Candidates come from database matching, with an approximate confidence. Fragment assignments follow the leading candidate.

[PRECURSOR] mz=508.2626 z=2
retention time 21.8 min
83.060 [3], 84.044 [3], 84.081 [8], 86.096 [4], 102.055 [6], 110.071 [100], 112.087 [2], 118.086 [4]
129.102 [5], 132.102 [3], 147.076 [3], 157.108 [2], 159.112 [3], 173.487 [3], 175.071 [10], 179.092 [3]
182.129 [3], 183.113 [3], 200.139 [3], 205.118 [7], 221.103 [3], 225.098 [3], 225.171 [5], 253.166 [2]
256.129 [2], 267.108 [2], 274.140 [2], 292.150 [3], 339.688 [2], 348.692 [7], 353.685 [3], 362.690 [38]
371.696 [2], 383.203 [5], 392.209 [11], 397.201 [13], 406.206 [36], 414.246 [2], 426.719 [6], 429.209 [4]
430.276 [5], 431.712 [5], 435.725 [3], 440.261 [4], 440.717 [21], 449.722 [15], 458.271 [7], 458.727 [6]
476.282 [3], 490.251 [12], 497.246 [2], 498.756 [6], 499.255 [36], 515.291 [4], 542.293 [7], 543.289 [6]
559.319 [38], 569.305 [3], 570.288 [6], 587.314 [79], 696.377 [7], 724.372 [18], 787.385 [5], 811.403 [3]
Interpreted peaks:
  118.086 y1
  205.118 y2
  292.150 y3
  429.209 y4
  458.271 b4
  587.314 b5
  724.372 b6
  362.690 b6^2+
  811.403 b7
  406.206 b7^2+
  449.722 b8^2+
  274.140 y3-H2O
  253.166 b2-NH3
  440.261 b4-H2O
  569.305 b5-H2O
  570.288 b5-NH3
  353.685 b6-H2O^2+
  397.201 b7-H2O^2+
  440.717 b8-H2O^2+
  430.276 a4
  559.319 a5
  696.377 a6
  499.255 precursor-H2O^2+
  147.076 int. SS-CO
  175.071 int. SS
  225.098 int. HS
  267.108 int. EH
  84.044 imm(E-H2O)
  86.096 imm(L/I)
  102.055 imm(E)
  110.071 imm(H)
  112.087 imm(R-NH3)
Peptide call: RLSTEHSSV
P(correct): 99%
Elemental formula: C41H70N14O16
Calculated mass: 1014.5094 Da
Share of listed intensity explained: 77%

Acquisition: The biological source of the sample is Homo sapiens. Conditions of this sample: run type: fraction series; strain: SK-N-MC expressing HLA-A*02:01; material: cells; health: Ewing sarcoma; treatment: interferon gamma; dose: 100 IU/mL; time: 24 h; extract: HLA class I peptides (bb7.2 immunoprecipitation); fraction: 9. Digestion: none; peptides measured without protease treatment. Spectra were recorded on Orbitrap Fusion using HCD fragmentation.